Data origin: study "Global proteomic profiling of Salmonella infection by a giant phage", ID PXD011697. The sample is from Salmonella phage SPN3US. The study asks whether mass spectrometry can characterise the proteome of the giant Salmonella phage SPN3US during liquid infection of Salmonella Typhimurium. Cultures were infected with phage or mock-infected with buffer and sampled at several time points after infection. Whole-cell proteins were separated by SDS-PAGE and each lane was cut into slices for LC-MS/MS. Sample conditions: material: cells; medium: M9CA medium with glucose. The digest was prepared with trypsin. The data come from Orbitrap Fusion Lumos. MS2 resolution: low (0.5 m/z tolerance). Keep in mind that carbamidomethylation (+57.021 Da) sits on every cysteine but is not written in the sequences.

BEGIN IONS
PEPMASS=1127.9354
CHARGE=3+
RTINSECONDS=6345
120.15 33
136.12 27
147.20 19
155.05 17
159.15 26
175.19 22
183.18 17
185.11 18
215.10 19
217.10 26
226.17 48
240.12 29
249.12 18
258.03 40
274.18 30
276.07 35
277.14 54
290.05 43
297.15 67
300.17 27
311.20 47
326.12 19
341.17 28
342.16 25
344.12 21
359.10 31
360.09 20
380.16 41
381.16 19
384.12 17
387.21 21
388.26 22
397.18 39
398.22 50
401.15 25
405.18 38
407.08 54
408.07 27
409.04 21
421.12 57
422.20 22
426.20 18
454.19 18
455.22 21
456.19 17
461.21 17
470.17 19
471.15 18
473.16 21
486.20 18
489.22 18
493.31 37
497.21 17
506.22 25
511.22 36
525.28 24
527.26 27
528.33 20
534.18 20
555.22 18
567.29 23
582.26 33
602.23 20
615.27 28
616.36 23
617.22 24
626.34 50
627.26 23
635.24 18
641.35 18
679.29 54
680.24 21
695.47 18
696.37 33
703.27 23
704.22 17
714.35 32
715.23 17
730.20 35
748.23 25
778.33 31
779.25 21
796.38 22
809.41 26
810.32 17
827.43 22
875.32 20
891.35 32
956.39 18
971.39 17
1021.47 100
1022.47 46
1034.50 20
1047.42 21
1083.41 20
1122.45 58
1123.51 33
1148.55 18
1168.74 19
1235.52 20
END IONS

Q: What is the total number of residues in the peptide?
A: It contains 29 residues.

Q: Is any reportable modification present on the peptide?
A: None.

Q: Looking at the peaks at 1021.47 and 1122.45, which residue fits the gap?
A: Measured gap 100.98 versus residue mass 101.05: a match to threonine (T).

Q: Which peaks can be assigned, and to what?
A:
  147.20 y1 +K
  397.18 y3 +HI
  525.28 y4 +Q
  626.34 y5 +T
  796.38 y7 +AV
  1021.47 y9 +PQ
  511.22 y9 2+
  1122.45 y10 +T
  1235.52 y11 +I
  277.14 b2 +FE
  405.18 b3 +Q
  534.18 b4 +E
  635.24 b5 +T
  748.23 b6 +L
  1047.42 b8 +WL
  387.21 b3-H2O
  617.22 b5-H2O
  249.12 a2
  120.15 imm. F
  136.12 imm. Y
  159.15 imm. W
  627.26 y5 13C
  1022.47 y9 13C
  1123.51 y10 13C

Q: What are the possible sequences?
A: FEQETLWLPQATIANLYQITPQAVTQHIK 99%

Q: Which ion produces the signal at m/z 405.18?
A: The peak at m/z 405.18 is the ion b3, which here means the first 3 residues (FEQ), charge 1+.

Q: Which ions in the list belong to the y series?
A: y1, y3, y4, y5, y7, y9, y10 and y11.